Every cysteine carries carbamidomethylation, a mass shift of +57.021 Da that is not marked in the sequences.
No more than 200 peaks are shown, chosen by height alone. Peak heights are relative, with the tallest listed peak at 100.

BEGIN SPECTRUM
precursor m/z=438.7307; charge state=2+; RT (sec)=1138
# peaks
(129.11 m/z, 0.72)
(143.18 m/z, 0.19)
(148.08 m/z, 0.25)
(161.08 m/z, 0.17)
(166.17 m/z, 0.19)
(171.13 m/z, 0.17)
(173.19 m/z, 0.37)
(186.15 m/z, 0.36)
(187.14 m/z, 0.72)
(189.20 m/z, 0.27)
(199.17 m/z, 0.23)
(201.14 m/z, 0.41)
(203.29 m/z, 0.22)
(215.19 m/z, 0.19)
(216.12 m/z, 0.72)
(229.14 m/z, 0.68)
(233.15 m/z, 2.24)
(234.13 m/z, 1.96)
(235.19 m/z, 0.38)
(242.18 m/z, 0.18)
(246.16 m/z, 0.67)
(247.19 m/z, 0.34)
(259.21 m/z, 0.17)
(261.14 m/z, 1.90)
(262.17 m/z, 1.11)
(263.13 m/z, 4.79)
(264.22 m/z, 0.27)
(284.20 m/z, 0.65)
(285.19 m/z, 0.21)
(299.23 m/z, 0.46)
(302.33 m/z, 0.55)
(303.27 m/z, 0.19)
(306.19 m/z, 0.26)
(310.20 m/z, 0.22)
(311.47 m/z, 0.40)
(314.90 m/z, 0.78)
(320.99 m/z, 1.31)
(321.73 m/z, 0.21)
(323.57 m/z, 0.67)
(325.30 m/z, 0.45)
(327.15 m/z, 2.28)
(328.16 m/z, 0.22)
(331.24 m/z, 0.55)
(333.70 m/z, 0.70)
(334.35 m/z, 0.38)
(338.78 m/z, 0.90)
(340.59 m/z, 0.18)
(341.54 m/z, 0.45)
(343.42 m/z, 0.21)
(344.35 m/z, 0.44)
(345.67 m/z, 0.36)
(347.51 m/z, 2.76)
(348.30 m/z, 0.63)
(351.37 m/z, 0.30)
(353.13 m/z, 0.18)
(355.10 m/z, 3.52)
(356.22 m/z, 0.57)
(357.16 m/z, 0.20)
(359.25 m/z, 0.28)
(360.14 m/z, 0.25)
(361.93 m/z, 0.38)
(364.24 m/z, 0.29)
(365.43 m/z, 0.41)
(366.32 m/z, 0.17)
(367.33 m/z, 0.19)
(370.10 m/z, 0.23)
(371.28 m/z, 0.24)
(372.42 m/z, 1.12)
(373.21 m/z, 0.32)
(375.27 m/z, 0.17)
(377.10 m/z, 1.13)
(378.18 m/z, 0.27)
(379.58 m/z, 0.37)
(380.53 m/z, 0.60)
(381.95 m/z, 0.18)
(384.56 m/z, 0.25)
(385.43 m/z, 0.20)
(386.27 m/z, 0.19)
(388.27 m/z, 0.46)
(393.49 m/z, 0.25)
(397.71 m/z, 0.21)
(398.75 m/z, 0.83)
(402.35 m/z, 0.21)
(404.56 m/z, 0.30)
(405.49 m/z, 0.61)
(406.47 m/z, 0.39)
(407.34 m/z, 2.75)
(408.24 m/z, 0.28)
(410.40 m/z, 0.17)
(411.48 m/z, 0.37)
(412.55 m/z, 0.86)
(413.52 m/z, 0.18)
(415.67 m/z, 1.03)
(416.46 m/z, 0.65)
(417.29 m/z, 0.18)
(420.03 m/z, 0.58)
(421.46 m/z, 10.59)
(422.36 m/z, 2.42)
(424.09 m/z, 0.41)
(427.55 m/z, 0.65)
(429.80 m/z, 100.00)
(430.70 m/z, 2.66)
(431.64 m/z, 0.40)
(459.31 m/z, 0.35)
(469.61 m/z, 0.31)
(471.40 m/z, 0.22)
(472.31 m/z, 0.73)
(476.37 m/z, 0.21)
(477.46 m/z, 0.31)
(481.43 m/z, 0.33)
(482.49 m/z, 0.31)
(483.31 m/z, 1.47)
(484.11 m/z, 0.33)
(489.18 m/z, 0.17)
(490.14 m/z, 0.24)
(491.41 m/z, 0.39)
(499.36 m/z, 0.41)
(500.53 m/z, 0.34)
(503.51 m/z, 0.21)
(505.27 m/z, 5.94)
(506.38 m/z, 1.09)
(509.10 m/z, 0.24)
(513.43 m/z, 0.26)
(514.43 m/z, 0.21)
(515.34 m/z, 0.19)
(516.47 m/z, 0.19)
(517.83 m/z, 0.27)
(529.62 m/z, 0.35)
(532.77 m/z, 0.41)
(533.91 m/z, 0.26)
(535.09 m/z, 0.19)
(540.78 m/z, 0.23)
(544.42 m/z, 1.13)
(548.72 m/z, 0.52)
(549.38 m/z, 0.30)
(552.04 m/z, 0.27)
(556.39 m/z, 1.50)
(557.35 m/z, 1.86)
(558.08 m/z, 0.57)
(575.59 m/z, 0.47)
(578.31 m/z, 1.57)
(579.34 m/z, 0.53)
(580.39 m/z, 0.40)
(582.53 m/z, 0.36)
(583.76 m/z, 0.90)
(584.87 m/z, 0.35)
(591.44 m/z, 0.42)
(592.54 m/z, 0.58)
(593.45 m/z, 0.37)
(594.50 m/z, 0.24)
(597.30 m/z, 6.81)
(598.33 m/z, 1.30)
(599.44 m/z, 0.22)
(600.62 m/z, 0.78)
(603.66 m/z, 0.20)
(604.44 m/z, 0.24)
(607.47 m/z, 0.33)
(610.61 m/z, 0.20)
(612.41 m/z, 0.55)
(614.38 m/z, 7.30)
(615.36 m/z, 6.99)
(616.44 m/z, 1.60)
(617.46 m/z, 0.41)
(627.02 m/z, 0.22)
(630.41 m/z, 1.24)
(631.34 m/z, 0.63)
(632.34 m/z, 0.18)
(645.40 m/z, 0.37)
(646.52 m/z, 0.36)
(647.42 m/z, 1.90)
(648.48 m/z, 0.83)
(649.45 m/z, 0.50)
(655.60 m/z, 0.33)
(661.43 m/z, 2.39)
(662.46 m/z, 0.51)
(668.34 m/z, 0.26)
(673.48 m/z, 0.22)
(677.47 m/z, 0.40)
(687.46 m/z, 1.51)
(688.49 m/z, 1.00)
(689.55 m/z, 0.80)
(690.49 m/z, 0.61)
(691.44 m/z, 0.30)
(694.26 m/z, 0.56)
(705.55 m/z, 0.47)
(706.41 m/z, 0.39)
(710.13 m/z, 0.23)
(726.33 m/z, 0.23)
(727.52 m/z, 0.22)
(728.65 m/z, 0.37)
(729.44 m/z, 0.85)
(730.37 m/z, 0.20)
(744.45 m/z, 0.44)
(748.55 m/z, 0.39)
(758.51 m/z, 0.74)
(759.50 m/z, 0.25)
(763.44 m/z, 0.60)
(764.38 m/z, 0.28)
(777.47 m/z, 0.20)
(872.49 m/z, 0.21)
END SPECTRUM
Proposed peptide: QSGVKNPF
Confidence: confident, 98%
Chemical formula: C39H61N11O12; Calculated monoisotopic mass: 875.4501 Da; Backbone bonds with an ion: 3 of 7; From protein: ATP-dependent protease ATPase subunit ClpY (clpY, P39778); Residues: 144-151; Observed mass: 875.447 Da; Cleavage: one end was not made by the enzyme
Labelled peaks: 263.13 y2, 355.10 b4-NH3, 356.22 b4-NH3 iso1, 429.80 parent-H2O++, 505.27 y4, 506.38 y4 iso1, 597.30 b6-NH3, 598.33 b6-NH3 iso1, 614.38 b6, 661.43 y6, 662.46 y6 iso1

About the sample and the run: The analysed material came from Bacillus subtilis subsp. subtilis str. 168. The sample: strain: 168 trp+; material: cells (intracellular proteins); extract: Arg-C digest; method: LTQ Orbitrap Elite, CID. The spectra were recorded with CID fragmentation. Fragment m/z values are accurate only to about 0.5.